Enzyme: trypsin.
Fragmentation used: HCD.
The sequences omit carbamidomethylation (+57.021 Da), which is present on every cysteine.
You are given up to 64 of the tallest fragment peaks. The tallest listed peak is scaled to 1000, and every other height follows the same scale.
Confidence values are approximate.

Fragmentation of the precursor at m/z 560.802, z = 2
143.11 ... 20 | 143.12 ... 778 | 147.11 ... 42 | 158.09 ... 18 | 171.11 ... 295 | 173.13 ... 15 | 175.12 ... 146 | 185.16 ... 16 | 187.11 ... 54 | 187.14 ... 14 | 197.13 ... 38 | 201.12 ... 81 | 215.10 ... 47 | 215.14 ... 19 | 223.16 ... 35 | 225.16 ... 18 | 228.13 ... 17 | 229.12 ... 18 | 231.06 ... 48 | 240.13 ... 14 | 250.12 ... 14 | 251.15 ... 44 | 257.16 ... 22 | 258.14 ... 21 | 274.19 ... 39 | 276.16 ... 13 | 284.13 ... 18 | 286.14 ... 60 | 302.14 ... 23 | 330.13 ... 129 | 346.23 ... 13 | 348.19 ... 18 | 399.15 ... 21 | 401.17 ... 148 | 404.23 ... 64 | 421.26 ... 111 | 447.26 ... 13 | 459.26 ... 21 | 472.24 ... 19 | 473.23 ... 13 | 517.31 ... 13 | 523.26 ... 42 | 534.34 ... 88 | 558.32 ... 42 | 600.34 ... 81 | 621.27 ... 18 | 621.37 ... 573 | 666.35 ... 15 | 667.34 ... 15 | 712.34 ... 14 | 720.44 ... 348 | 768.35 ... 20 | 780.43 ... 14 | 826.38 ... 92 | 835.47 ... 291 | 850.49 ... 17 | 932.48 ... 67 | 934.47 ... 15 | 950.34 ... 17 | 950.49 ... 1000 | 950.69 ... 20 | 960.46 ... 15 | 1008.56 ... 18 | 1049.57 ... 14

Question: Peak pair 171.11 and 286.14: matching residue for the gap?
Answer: The interval measures 115.03 and matches aspartate (D), residue mass 115.03.

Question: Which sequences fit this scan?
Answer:
* AVDDVSLFVR | 0.99

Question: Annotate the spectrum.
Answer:
a2: 143.12
y1-NH3: 158.09
b2: 171.11
int(SL-CO): 173.13
y1: 175.12
int(VS): 187.11
int(SL): 201.12
int(VD): 215.10
int(DD): 231.06
y2-NH3: 257.16
a3: 258.14
y2: 274.19
int(DVS-H2O): 284.13
b3: 286.14
int(DVS): 302.14
int(VDD): 330.13
int(SLF): 348.19
b4: 401.17
y3-NH3: 404.23
y3: 421.26
int(VSLF): 447.26
y4-NH3: 517.31
y4: 534.34
y5: 621.37
y6: 720.44
y7: 835.47
y8-H2O: 932.48
y8: 950.49
y9: 1049.57